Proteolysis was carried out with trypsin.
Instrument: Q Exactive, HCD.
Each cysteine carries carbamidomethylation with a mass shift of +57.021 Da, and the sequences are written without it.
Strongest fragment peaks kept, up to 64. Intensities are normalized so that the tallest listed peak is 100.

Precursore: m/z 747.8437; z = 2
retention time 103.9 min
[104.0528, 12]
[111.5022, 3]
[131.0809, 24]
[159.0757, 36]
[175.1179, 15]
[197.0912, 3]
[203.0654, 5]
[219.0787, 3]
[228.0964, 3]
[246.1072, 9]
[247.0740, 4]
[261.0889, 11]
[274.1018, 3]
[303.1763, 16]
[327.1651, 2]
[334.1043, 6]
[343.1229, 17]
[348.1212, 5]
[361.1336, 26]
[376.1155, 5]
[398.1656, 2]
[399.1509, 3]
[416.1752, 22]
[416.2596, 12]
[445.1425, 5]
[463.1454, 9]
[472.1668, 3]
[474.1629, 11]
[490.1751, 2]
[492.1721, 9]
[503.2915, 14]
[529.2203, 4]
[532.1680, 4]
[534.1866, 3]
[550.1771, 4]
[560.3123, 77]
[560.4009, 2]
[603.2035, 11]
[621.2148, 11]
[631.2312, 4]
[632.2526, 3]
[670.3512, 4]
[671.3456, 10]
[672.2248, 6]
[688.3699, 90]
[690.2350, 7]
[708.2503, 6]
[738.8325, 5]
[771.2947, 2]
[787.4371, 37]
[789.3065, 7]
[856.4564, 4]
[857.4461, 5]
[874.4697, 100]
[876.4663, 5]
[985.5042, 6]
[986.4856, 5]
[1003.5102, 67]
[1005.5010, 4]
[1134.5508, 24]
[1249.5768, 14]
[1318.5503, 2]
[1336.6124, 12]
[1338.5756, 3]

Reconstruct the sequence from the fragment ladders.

The precursor appears at m/z 747.8437 with charge 2+; its neutral mass is 1493.673 Da.

Starting from water plus a proton (19.018), the y series reads from the C-terminus:
y1 175.1179: +156.1001 = R
y2 303.1763: +128.0584 = Q
y3 416.2596: +113.0833 = L/I
y4 503.2915: +87.0319 = S
y5 560.3123: +57.0208 = G
y6 688.3699: +128.0576 = Q
y7 787.4371: +99.0672 = V
y8 874.4697: +87.0326 = S
y9 1003.5102: +129.0405 = E
y10 1134.5508: +131.0406 = M
y11 1249.5768: +115.0260 = D
y12 1336.6124: +87.0356 = S
Between the last y ion and the whole peptide (MH+): 158.07 = possibly A + S, or G + T (order not shown)

The b series is read from the N-terminus and starts from a proton (1.007):
b2 159.0757: +158.0684 = possibly A + S, or G + T (order not shown)
b3 246.1072: +87.0315 = S
b4 361.1336: +115.0264 = D
b5 492.1721: +131.0385 = M
b6 621.2148: +129.0427 = E
b7 708.2503: +87.0355 = S

Reading, N- to C-terminus: <gap 158.0684>SDMESVQGSLQR (unresolved stretches are given as masses). Leu and Ile weigh the same, so both are written L.

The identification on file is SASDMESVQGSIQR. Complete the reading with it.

158.0684 Da is SA, whose residues add up to 158.069.
The peptide's calculated mass is 1493.678 Da.

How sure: 99%
Ion assignments:
y8 874.4697
y6 688.3699
y5 560.3123
y9 1003.5102
y7 787.4371
b2 159.0757
b4 361.1336
a2 131.0809
y10 1134.5508
b4-H2O 343.1229
y2 303.1763
y1 175.1179
y11 1249.5768
y4 503.2915
y3 416.2596
y12 1336.6124
imm. M 104.0528
int(ME) 261.0889
b6-H2O 603.2035
b6 621.2148
b5-H2O 474.1629
y6-NH3 671.3456
b5 492.1721
int(SDME) 463.1454
b3 246.1072
b7-H2O 690.2350
b8-H2O 789.3065
y9-H2O 985.5042
b7 708.2503
int(SDM) 334.1043
y8-NH3 857.4461
int(DME) 376.1155
parent-H2O^2 738.8325
int(MES) 348.1212
int(SD) 203.0654
y9-NH3 986.4856
y8-H2O 856.4564
int(DM) 247.0740
int(DM-CO) 219.0787
b3-H2O 228.0964
int(ASD) 274.1018